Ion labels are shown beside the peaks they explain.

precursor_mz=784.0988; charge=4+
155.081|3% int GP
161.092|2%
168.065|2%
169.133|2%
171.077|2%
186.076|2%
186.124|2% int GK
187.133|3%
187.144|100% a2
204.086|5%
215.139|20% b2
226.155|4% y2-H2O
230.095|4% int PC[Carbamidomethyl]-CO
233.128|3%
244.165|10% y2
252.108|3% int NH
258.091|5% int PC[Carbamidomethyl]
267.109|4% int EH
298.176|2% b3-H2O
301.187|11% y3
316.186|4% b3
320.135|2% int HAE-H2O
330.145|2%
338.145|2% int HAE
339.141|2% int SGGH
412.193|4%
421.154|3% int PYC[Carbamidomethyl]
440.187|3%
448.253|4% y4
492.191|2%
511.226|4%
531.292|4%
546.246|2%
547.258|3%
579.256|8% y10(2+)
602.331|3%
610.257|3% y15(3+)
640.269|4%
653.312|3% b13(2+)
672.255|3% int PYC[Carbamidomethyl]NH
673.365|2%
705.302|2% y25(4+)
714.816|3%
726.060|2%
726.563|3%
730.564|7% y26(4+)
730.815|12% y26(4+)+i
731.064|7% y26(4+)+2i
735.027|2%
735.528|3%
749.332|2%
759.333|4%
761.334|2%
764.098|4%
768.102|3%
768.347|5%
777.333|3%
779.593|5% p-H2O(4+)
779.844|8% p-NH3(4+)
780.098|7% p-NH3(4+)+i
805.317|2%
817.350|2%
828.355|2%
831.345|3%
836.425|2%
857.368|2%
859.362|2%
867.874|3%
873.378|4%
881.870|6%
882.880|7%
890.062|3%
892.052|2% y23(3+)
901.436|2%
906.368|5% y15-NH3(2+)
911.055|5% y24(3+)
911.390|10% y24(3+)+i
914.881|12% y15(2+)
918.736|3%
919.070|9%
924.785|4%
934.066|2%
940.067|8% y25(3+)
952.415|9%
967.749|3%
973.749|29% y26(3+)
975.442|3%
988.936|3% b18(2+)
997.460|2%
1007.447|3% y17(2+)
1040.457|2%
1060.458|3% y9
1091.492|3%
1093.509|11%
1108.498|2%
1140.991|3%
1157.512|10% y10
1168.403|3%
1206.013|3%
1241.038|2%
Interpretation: TLTSGGHAEHEGKPYC[Carbamidomethyl]NHPC[Carbamidomethyl]YSAMFGPK
ID confidence: strong, 85%
Modified residues: carbamidomethylation on C16 and carbamidomethylation on C20 | Molecular formula: C135H197N39O42S3 | Calculated monoisotopic mass: 3132.3640 Da | Error: +0.7 ppm | Observed mass: 3132.366 Da | Residues whose order the peaks leave open: T1-L2, G6-E11, G12-K13, P14-H18, C20-M24, P27-K28

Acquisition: The digesting enzyme was trypsin. MS2 fragmentation method: HCD.